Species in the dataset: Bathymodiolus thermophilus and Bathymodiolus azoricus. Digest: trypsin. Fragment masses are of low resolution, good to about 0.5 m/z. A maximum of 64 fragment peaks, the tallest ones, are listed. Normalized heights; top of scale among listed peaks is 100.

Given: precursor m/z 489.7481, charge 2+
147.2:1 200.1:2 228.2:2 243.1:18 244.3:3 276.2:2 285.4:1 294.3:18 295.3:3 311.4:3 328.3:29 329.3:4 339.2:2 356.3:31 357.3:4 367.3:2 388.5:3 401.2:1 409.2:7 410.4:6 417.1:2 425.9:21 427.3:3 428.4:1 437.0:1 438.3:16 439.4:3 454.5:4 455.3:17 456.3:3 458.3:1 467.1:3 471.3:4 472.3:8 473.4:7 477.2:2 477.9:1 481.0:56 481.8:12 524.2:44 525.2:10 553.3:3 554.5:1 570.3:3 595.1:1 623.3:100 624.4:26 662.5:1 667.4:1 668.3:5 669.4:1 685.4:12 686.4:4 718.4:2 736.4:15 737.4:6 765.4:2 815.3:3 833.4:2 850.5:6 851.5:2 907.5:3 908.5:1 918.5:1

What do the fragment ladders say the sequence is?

The precursor is at m/z 489.7481, its charge is 2+, and its neutral mass is 977.482 Da.

y series | from C-terminus | start H2O + H+ (19.018):
y1 147.2: +128.2 = K/Q
y2 294.3: +147.1 = F
y3 409.2: +114.9 = D
y4 524.2: +115.0 = D
y5 623.3: +99.1 = V
y6 736.4: +113.1 = L/I
y7 850.5: +114.1 = N
y8 907.5: +57.0 = G
Final y -> MH+: 71.0 = A

We read the b series from the N-terminus, starting from a proton (1.007):
b 243.1: +242.1 = perhaps E + L/I, or K/Q + N (order unknown)
b 356.3: +113.2 = L/I
b 455.3: +99.0 = V
b 570.3: +115.0 = D
b 685.4: +115.1 = D
Subtract the last b ion from the whole peptide (MH+, less water): 275.1 = perhaps F + K/Q, or K/Q + M(+15.99) (order unknown)

The matched sequence, AGNLVDDFK, has a theoretical mass of 977.482 Da. The ladders do not distinguish L from I or K from Q.

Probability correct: 0.99
What each peak is: {"147.2": "y1", "243.1": "b3", "294.3": "y2", "328.3": "a4", "339.2": "b4-17", "356.3": "b4", "357.3": "b4 M+1", "409.2": "y3", "425.9": "y7^2", "427.3": "a5", "438.3": "b5-17", "439.4": "b5-17 M+1", "454.5": "y8^2", "455.3": "b5", "456.3": "b5 M+1", "481.0": "parent-18^2", "524.2": "y4", "525.2": "y4 M+1", "553.3": "b6-17", "570.3": "b6", "623.3": "y5", "624.4": "y5 M+1", "668.3": "b7-17", "669.4": "b7-17 M+1", "685.4": "b7", "686.4": "b7 M+1", "736.4": "y6", "737.4": "y6 M+1", "815.3": "b8-17", "850.5": "y7", "851.5": "y7 M+1", "907.5": "y8", "908.5": "y8 M+1"}